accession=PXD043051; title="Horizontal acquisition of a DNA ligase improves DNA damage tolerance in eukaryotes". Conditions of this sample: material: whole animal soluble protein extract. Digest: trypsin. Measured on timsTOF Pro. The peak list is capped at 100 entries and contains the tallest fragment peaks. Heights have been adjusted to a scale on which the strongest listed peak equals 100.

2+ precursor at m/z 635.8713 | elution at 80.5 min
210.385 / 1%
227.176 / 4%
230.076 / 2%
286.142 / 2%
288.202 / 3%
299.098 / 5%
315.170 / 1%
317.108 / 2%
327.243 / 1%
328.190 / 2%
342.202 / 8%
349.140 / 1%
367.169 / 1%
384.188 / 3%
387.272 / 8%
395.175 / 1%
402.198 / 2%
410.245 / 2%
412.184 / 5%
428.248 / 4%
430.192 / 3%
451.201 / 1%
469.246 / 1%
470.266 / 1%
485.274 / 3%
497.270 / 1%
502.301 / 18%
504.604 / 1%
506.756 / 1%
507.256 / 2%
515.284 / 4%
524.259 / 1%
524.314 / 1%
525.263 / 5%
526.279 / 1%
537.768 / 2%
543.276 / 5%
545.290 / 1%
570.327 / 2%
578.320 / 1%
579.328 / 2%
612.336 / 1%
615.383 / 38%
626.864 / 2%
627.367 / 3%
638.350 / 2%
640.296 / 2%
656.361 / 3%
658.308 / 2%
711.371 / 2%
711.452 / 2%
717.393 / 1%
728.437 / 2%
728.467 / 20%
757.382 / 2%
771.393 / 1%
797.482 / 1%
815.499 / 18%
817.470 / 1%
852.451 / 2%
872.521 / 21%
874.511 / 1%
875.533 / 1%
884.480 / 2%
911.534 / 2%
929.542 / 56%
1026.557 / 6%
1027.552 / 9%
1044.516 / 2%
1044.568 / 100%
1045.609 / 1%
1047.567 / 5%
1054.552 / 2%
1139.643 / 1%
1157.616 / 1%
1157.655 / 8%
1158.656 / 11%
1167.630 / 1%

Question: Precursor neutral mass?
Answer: 1269.728 Da, the result of (m/z minus 1.00728) times 2.

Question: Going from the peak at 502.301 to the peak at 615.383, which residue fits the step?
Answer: The observed gap, 113.082, agrees with the residue mass of leucine or isoleucine (L/I), 113.084.

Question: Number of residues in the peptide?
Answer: It contains 12 residues.

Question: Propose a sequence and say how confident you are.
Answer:
  LLDGGSLLDVIR	very high, 99%

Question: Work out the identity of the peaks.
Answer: y10 (1044.57) | y9 (929.54) | y5 (615.38) | y8 (872.52) | y6 (728.47) | y7 (815.50) | y4 (502.30) | y11 M+1 (1158.66) | y10-NH3 (1027.55) | y3 (387.27) | y11 (1157.66) | b3 (342.20) | y10-H2O (1026.56) | b6 (543.28) | b6-H2O (525.26) | a6 (515.28) | y8-NH3^2 (428.25) | b2 (227.18) | b7 (656.36) | y4-NH3 (485.27) | y2 (288.20) | parent-H2O^2 M+1 (627.37) | parent-H2O^2 (626.86) | internal DGGS (317.11) | internal DGG (230.08) | internal LDV (328.19) | y11-H2O^2 (570.33) | y9-H2O (911.53) | b7-H2O (638.35) | internal LDG (286.14) | y11^2 (579.33) | b9 (884.48) | y11-H2O (1139.64) | y7-H2O (797.48)

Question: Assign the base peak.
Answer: Peak m/z 1044.568 -> y10: the last 10 residues (DGGSLLDVIR), charge 1+.

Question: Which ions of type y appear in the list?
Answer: y2, y3, y4, y5, y6, y7, y8, y9, y10 and y11.

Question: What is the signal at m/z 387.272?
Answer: Ion: y3. m/z: 387.272. Corresponds to the last 3 residues (VIR), charge 1+.

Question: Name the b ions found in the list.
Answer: b2, b3, b6, b7 and b9.